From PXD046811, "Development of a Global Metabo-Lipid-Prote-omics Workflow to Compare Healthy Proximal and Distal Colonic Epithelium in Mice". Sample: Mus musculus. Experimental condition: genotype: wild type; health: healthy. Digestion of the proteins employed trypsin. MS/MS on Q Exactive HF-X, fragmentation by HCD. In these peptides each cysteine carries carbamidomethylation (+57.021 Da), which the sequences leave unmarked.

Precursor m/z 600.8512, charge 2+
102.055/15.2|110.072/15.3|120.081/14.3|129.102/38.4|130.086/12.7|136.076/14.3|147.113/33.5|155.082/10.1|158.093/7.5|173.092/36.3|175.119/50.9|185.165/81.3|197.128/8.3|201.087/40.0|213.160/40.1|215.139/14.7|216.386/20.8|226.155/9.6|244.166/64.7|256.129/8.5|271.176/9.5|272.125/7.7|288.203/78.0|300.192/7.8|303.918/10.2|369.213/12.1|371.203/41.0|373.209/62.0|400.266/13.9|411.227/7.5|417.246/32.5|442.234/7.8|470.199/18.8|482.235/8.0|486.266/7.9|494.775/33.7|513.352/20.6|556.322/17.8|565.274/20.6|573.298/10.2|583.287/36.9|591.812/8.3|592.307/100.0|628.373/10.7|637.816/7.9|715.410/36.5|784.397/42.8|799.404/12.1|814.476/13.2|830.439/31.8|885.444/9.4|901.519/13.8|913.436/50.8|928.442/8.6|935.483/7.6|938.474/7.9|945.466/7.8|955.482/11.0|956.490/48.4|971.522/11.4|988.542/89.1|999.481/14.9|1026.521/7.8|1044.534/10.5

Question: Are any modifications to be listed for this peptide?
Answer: Nope.

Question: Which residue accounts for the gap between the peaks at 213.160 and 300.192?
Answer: With a residue mass of 87.032, serine (S) matches the gap of 87.032.

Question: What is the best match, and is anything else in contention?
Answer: LVSSVSDLPKR
Confidence in the match: near certain

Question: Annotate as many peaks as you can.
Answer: 175.119 [y1+], 400.266 [y3+], 513.352 [y4+], 628.373 [y5+], 715.410 [y6+], 814.476 [y7+], 901.519 [y8+], 988.542 [y9+], 494.775 [y9++], 213.160 [b2+], 300.192 [b3+], 158.093 [y1-NH3+], 971.522 [y9-NH3+], 486.266 [y9-NH3++], 369.213 [b4-H2O+], 185.165 [a2+], 373.209 [internal-VSSV]
Probable co-eluting peptide: RVDALNDEIR/2 at m/z 600.82, with 288.203 [y2+], 371.203 [b3+], 417.246 [y3+], 784.397 [b7+], 830.439 [y7+], 913.436 [b8+], 945.466 [y8+], 1026.521 [b9+], 1044.534 [y9+]